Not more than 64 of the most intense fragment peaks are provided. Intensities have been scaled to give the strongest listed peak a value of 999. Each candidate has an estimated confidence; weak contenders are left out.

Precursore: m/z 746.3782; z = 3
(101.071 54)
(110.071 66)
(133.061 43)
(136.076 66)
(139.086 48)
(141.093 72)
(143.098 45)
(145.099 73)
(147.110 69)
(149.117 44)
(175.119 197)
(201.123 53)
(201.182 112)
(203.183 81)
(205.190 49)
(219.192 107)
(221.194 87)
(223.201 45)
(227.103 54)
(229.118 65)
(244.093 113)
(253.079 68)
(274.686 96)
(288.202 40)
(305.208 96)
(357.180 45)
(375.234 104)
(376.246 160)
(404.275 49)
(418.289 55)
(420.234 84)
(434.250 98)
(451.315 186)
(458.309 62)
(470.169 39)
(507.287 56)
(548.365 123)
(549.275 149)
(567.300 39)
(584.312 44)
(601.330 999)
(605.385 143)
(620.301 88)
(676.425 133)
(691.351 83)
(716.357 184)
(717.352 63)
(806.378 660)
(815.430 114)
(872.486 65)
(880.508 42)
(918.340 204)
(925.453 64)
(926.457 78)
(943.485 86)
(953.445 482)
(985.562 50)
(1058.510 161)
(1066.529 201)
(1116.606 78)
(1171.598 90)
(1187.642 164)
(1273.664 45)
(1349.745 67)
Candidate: [+304.2054]-EDAADFIIDQVDPESIR (confidence 99%)
Monoisotopic mass: 2236.1166 Da; Explained intensity: 56%; Bonds covered: 14 of 16; Protein: Aminopeptidase NAALADL1 (C7M84_003070, A0A423TP75); Species: Penaeus vannamei; Precursor neutral mass: 2236.113 Da; Stretches of unproven order: P13-E14
Peak labels: 101.07 is immonium Q, 175.12 is y1, 201.12 is SI internal, 227.10 is PE internal, 229.12 is ID internal, 244.09 is DQ internal, 288.20 is y2, 375.23 is y3, 434.25 is b1, 549.28 is b2, 584.31 is y5-NH3, 601.33 is y5, 691.35 is b4, 716.36 is y6, 806.38 is b5, 815.43 is y7, 925.45 is a6, 926.46 is y8-NH3, 943.49 is y8, 953.45 is b6, 1058.51 is y9, 1066.53 is b7, 1171.60 is y10
Apparently also in the isolation window: [+304.2054]-AMLGEVEGLLR [z=2] - 458.31 is y4, 507.29 is b2, 872.49 is y8, 985.56 is y9, 1116.61 is y10

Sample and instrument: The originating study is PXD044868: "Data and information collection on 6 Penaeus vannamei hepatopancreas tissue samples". Organism(s): Penaeus vannamei. Cleaved with trypsin. Instrument of acquisition: Q Exactive HF.